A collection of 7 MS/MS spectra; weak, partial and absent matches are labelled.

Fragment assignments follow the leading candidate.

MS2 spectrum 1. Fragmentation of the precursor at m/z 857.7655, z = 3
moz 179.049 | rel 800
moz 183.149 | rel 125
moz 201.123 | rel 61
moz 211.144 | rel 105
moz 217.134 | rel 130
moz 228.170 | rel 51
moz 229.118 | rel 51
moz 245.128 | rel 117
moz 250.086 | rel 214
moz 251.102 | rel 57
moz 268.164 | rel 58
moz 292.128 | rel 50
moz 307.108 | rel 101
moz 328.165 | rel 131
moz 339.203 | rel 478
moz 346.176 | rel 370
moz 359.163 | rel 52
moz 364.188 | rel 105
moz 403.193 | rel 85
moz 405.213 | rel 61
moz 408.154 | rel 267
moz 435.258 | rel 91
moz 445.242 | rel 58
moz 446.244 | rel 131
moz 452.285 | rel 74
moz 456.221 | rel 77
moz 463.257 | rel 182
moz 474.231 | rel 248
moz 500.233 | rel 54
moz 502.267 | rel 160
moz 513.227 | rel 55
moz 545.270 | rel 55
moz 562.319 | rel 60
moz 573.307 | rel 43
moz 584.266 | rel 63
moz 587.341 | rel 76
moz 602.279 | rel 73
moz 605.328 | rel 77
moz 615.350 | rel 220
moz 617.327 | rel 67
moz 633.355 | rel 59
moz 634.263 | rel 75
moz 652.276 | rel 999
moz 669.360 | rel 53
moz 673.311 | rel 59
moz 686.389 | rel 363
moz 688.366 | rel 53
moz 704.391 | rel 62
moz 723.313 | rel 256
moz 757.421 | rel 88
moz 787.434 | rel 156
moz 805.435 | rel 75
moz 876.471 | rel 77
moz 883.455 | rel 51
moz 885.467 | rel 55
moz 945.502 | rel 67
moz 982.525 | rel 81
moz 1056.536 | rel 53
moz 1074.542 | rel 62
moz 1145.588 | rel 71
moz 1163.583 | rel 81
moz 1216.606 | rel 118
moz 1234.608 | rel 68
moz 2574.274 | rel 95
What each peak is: [(179.049, "y1"), (250.086, "y2"), (307.108, "y3"), (408.154, "y4"), (652.276, "y6"), (723.313, "y7"), (251.102, "b2"), (364.188, "b3"), (463.257, "b4"), (562.319, "b5"), (633.355, "b6"), (704.391, "b7"), (805.435, "b8"), (876.471, "b9"), (1163.583, "b12"), (1234.608, "b13"), (634.263, "y6-H2O"), (346.176, "b3-H2O"), (445.242, "b4-H2O"), (615.350, "b6-H2O"), (686.389, "b7-H2O"), (787.434, "b8-H2O"), (945.502, "b10-H2O"), (1074.542, "b11-H2O"), (1145.588, "b12-H2O"), (1216.606, "b13-H2O"), (435.258, "a4"), (183.149, "int. PL-CO"), (201.123, "int. SI"), (211.144, "int. PL"), (217.134, "int. PF-CO"), (245.128, "int. PF"), (292.128, "int. QY"), (339.203, "int. PLQ"), (405.213, "int. LQY"), (474.231, "int. PFTGA"), (502.267, "int. PLQY")]
ID: YSIVVAATASEAAPLQYLAPFTGAC[Carbamidomethyl] (confidence 0.99)

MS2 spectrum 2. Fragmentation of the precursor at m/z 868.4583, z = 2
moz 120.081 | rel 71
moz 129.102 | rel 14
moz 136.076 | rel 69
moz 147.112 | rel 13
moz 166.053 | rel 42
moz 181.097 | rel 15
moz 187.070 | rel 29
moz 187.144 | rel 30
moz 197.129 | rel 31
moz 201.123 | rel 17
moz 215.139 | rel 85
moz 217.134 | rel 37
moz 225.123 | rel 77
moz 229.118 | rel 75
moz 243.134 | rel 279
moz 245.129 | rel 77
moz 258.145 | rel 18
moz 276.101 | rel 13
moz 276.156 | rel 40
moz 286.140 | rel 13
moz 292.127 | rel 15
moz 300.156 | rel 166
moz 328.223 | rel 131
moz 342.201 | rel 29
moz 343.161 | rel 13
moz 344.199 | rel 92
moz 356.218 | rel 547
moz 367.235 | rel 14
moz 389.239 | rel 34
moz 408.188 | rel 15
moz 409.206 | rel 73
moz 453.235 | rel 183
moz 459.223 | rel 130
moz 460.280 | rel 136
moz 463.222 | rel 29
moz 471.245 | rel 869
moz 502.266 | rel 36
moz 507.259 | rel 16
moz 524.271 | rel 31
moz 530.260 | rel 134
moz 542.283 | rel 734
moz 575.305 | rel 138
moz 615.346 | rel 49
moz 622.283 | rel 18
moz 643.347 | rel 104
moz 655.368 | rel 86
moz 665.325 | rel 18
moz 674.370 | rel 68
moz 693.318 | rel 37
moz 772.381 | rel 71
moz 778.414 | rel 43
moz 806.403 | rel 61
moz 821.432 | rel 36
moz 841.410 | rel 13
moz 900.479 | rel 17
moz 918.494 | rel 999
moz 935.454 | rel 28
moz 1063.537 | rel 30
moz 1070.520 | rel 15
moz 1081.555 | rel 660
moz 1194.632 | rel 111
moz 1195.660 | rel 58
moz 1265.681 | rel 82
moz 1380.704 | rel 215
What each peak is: [(147.112, "y1"), (276.156, "y2"), (389.239, "y3"), (460.280, "y4"), (575.305, "y5"), (674.370, "y6"), (821.432, "y7"), (918.494, "y8"), (1081.555, "y9"), (1194.632, "y10"), (1265.681, "y11"), (1380.704, "y12"), (243.134, "b2"), (356.218, "b3"), (471.245, "b4"), (542.283, "b5"), (655.368, "b6"), (129.102, "y1-H2O"), (258.145, "y2-H2O"), (900.479, "y8-H2O"), (1063.537, "y9-H2O"), (225.123, "b2-H2O"), (453.235, "b4-H2O"), (524.271, "b5-H2O"), (215.139, "a2"), (328.223, "a3"), (187.070, "int. DA"), (201.123, "int. ID-CO"), (217.134, "int. PF-CO"), (229.118, "int. ID"), (245.129, "int. PF"), (286.140, "int. VDA"), (300.156, "int. IDA"), (342.201, "int. LID"), (344.199, "int. PFV"), (459.223, "int. PFVD"), (463.222, "int. DALY"), (507.259, "int. YPFV"), (530.260, "int. PFVDA"), (643.347, "int. PFVDAL"), (120.081, "F immonium"), (136.076, "Y immonium")]
ID: [Formyl]-TLIDALYPFVDALEK (confidence 0.90)

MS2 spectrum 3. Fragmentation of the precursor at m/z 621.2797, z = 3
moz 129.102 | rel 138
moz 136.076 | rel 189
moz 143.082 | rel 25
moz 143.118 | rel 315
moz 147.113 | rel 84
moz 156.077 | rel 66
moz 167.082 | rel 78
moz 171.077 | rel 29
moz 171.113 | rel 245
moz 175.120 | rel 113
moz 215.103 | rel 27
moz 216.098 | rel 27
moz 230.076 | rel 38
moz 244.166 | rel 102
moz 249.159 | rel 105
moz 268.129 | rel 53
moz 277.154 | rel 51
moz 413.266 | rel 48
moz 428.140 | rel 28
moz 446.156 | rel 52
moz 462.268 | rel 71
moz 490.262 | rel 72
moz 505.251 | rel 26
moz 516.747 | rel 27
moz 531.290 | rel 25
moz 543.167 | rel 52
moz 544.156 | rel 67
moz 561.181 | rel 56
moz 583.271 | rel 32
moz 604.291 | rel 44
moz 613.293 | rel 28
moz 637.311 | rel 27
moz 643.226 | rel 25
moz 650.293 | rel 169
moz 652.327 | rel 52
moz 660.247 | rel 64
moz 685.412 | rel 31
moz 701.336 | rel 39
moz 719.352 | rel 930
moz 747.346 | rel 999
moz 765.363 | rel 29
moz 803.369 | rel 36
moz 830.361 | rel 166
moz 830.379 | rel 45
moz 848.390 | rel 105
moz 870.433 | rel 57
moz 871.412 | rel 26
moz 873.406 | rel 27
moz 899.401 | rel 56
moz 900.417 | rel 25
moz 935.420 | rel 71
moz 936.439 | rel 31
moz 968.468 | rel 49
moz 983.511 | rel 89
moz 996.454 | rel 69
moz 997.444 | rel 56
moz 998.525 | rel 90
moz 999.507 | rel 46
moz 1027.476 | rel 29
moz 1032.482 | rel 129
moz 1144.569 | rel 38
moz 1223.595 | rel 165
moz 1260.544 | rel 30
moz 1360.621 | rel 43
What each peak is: [(175.120, "y1"), (490.262, "y4"), (650.293, "y5"), (747.346, "y6"), (848.390, "y7"), (935.420, "y8"), (1032.482, "y9"), (516.747, "y9²⁺"), (171.113, "b2"), (830.361, "b8"), (830.379, "y7-H2O"), (583.271, "b6-NH3"), (143.118, "a2"), (215.103, "int. VD"), (216.098, "int. NT"), (230.076, "int. DN")]
ID: AVVDNTDDPSTPC[Carbamidomethyl]S[Formyl]TVR (confidence 0.60); or AVVDNTDDPSTPC[Carbamidomethyl]ST[Formyl]VR (confidence 0.20)

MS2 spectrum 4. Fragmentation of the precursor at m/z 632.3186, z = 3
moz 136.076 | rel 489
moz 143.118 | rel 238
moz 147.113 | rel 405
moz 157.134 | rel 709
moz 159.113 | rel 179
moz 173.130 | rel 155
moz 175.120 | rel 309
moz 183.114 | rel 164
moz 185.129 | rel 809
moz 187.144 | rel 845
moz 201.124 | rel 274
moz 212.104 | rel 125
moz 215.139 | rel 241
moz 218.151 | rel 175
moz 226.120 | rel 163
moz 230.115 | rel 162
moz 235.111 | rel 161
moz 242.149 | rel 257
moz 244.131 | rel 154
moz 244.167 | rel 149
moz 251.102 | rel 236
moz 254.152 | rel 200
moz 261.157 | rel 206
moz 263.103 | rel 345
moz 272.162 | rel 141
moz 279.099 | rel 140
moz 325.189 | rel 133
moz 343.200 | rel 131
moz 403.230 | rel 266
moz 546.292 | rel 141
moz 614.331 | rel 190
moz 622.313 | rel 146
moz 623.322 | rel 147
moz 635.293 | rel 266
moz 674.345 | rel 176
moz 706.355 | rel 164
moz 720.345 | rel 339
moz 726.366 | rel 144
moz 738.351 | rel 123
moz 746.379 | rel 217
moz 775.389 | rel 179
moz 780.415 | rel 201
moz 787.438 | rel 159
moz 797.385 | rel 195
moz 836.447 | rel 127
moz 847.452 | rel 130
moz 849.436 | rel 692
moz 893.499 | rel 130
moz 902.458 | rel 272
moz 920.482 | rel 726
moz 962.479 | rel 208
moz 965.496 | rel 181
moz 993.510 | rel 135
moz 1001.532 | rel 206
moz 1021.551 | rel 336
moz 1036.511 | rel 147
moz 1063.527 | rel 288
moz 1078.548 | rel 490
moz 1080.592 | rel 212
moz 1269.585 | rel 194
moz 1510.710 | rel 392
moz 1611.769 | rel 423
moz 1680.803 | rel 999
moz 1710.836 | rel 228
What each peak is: [(147.113, "y1"), (261.157, "y2"), (403.230, "y4"), (746.379, "y7"), (1269.585, "y12"), (635.293, "y12²⁺"), (720.345, "y14²⁺"), (1510.710, "y15"), (1611.769, "y16"), (1710.836, "y17"), (185.129, "b2"), (244.131, "y2-NH3"), (797.385, "y16-H2O²⁺"), (780.415, "b9-H2O"), (157.134, "a2"), (212.104, "int. TAG-H2O"), (230.115, "int. TAG"), (242.149, "int. AGI"), (254.152, "int. AVT-H2O"), (272.162, "int. AVT"), (343.200, "int. AVTA")]
ID: LAVTAGIGS[Formyl]DHVDLDAANK (confidence 0.80)

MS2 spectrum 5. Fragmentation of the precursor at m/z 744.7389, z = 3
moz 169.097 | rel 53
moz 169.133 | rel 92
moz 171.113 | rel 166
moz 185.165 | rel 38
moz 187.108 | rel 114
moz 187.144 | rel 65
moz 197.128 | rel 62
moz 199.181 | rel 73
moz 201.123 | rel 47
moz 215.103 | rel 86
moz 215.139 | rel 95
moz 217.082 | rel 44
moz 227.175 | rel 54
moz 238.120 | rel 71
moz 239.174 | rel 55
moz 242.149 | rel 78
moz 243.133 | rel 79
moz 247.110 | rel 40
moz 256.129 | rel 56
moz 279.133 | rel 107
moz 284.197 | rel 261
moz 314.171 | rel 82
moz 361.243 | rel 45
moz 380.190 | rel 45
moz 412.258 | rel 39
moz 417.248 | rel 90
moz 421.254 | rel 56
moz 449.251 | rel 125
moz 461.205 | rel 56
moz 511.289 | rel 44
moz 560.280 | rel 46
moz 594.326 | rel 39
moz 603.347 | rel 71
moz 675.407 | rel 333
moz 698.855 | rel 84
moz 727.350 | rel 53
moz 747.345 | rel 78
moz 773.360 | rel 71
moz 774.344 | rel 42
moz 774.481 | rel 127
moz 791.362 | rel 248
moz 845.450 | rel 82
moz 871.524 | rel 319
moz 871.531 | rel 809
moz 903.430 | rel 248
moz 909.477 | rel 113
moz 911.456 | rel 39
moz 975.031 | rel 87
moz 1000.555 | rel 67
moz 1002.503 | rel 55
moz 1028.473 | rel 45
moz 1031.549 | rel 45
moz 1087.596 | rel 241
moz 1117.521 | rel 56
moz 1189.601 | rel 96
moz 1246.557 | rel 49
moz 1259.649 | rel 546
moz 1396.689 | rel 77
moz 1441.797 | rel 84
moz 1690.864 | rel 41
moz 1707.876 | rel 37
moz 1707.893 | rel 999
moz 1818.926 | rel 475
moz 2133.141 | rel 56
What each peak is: [(417.248, "y4"), (603.347, "y6"), (1259.649, "y12"), (1396.689, "y13"), (698.855, "y13²⁺"), (1707.893, "y16"), (975.031, "y18²⁺"), (1031.549, "y19²⁺"), (2133.141, "y20"), (171.113, "b2"), (284.197, "b3"), (1690.864, "y16-NH3"), (845.450, "y16-H2O²⁺"), (1818.926, "y17-NH3"), (909.477, "y17-H2O²⁺"), (449.251, "int. PTLH")]
ID: VAILQPTLHPTSEELSVGNVK (confidence 0.85)

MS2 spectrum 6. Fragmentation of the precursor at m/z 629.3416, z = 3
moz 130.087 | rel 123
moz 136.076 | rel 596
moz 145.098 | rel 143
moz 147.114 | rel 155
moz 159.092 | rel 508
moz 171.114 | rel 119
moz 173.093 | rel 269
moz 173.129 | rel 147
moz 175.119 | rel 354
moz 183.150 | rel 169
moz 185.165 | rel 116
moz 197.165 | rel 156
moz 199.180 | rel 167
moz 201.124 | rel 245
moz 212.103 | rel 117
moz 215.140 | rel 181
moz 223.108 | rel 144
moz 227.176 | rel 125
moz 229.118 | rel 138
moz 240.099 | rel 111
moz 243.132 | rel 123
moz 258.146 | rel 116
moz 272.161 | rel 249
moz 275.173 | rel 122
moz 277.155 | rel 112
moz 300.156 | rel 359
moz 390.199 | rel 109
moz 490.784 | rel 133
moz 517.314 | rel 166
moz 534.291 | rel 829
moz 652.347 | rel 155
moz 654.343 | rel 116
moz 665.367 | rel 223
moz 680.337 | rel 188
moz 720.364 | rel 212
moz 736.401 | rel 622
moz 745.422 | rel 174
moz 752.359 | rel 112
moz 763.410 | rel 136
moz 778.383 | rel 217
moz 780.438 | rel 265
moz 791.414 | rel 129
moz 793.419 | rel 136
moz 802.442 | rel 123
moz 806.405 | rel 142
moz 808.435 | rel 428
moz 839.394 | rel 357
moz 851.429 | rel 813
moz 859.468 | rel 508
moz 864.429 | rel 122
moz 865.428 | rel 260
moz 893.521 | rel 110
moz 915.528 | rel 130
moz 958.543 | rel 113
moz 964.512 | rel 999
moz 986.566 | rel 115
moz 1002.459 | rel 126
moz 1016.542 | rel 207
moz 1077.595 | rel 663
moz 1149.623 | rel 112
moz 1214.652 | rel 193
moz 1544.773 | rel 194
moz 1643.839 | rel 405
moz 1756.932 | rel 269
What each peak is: [(175.119, "y1"), (665.367, "y5"), (736.401, "y6"), (851.429, "y7"), (964.512, "y8"), (1077.595, "y9"), (1214.652, "y10"), (1544.773, "y13"), (1643.839, "y14"), (1756.932, "y15"), (808.435, "b7"), (1149.623, "b10"), (277.155, "b5-NH3²⁺"), (654.343, "b6-NH3"), (791.414, "b7-NH3"), (652.347, "b12-H2O²⁺"), (780.438, "a7"), (300.156, "int. LDA")]
ID: KIVDNTHLLDATEIFR with an M+1 precursor (confidence 0.99)

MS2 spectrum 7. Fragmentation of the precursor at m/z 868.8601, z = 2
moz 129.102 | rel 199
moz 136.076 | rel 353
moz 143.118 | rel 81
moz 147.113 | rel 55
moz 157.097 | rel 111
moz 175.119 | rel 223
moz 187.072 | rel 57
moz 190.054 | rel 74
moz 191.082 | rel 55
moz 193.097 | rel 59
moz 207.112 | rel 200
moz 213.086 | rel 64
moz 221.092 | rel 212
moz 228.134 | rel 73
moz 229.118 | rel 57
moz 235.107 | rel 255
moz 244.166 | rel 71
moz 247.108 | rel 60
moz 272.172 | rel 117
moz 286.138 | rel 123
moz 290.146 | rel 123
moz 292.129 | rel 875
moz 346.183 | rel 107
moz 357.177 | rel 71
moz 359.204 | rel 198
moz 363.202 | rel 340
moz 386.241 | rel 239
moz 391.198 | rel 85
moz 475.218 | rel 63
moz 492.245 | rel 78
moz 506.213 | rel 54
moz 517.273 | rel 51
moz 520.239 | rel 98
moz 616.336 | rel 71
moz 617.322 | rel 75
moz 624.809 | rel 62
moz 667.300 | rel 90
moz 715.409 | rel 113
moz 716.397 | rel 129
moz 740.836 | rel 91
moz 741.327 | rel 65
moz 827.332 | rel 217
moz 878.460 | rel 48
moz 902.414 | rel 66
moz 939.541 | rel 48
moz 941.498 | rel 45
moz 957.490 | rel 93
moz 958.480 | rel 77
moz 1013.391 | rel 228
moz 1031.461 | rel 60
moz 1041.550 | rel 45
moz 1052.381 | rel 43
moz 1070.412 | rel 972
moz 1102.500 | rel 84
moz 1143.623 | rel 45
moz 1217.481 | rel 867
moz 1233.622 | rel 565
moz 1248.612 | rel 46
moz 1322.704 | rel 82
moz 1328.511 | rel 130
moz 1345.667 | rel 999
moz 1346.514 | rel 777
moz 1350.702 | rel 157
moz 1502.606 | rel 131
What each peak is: [(175.119, "y1"), (346.183, "y3"), (827.332, "y6"), (1013.391, "y8"), (1346.514, "y11"), (1502.606, "y13"), (235.107, "b2"), (292.129, "b3"), (391.198, "b4"), (520.239, "b5"), (667.300, "b6"), (1070.412, "b10"), (1217.481, "b11"), (1328.511, "y11-H2O"), (207.112, "a2"), (363.202, "a4"), (492.245, "a5"), (129.102, "int. GV-CO"), (157.097, "int. GV"), (187.072, "int. GE"), (228.134, "int. AGV"), (229.118, "int. VE"), (286.138, "int. GVE"), (357.177, "int. AGVE"), (136.076, "Y immonium")]
ID: YAGVEFGGEC[Carbamidomethyl]FC[Propionamide]GNR (confidence 0.75)

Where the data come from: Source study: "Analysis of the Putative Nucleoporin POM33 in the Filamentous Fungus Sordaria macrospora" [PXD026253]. Sample source (organism): Sordaria macrospora. The study asks which proteins interact with the putative nucleoporin POM33 in Sordaria macrospora, and whether it anchors the STRIPAK complex. TagRFP-T pulldowns from a POM33-TagRFP-T complemented deletion strain were compared with a free TagRFP-T control strain, with three biological replicates in two independent experiments, followed by label-free quantification. Protease for the digest: trypsin. The experiment used Q Exactive HF as its mass spectrometer. Processing: isotope clusters collapsed and converted to charge 1; other peaks left as measured.